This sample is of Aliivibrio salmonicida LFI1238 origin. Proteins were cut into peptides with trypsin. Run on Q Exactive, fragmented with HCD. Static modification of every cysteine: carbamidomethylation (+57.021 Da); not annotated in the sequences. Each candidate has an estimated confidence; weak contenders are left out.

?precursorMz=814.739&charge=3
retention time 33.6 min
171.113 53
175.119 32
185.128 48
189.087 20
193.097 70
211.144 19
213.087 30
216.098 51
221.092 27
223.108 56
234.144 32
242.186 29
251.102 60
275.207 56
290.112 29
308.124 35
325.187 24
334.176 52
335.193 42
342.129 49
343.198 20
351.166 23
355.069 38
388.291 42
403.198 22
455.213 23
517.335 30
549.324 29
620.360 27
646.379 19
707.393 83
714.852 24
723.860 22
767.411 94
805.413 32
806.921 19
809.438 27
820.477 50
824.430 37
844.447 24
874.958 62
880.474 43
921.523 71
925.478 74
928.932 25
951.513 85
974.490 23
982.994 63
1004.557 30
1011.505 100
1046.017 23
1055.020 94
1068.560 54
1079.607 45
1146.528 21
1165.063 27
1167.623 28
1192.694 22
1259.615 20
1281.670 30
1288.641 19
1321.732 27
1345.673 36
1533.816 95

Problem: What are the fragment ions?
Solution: 171.113 is b2, 193.097 is int(GY-CO), 213.087 is int(PD), 216.098 is int(TN), 221.092 is int(GY), 223.108 is int(YS-CO), 242.186 is int(IK), 251.102 is int(YS), 275.207 is y2, 290.112 is int(GYS-H2O), 308.124 is int(GYS), 334.176 is b3, 342.129 is int(PDE), 388.291 is y3, 403.198 is b4-H2O, 455.213 is int(PDEI), 517.335 is y4, 646.379 is y5, 767.411 is y13++, 809.438 is y6, 824.430 is y14++, 874.958 is y15++, 880.474 is y7, 925.478 is y16++, 951.513 is y8, 982.994 is y17++, 1011.505 is y18++, 1046.017 is y19-H2O++, 1055.020 is y19++, 1079.607 is y9, 1165.063 is y21++, 1192.694 is y10, 1321.732 is y11, 1533.816 is y13

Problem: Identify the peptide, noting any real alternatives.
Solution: LGYSGN[Deamidated]TTNPDEIKAAYEELKK (0.98)